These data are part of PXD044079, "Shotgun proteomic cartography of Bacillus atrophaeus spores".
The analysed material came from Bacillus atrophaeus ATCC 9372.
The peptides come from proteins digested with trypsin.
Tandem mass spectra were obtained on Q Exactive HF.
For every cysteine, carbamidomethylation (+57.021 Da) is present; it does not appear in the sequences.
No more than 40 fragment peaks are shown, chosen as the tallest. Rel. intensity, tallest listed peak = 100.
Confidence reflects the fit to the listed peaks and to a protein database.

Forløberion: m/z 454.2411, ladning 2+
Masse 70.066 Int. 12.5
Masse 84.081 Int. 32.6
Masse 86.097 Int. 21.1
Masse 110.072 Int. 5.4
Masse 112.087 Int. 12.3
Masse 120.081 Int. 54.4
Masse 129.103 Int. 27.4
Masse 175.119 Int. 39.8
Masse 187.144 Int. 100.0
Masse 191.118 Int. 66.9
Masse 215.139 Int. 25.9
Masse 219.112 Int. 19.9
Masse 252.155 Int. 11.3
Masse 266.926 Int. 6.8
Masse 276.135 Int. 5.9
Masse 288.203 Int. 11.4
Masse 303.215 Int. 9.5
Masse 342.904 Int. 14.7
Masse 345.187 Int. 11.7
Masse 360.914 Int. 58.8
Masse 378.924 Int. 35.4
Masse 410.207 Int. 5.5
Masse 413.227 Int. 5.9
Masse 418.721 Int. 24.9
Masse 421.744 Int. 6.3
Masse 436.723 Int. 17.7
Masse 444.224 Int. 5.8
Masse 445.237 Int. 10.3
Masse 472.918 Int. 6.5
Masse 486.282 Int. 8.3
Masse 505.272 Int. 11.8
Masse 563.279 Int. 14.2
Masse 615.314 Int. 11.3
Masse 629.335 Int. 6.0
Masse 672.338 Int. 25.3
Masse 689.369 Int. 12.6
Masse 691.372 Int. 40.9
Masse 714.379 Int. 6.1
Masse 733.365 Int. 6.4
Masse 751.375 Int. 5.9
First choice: AFGEATRR
Probability correct: 99%
Calculated monoisotopic mass: 906.4672 Da
Precursor error: +0.5 ppm
Share of listed intensity explained: 40%
Cleavages seen: 5 of 7
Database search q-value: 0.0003
Protein: NADH-dependent flavin oxidoreductase (BATR1942_10410, A0ABN3ZAP5)
Observed mass: 906.468 Da
Ion assignments: immonium R-NH3 112.087, immonium F 120.081, y1 175.119, a2 191.118, b2 219.112, y4++ 252.155, b3 276.135, y6++ 345.187, y7-NH3++ 410.207, y7++ 418.721, parent-H2O++ 445.237, y4-NH3 486.282, y5-NH3 615.314, y6-NH3 672.338, y6 689.369, b7 733.365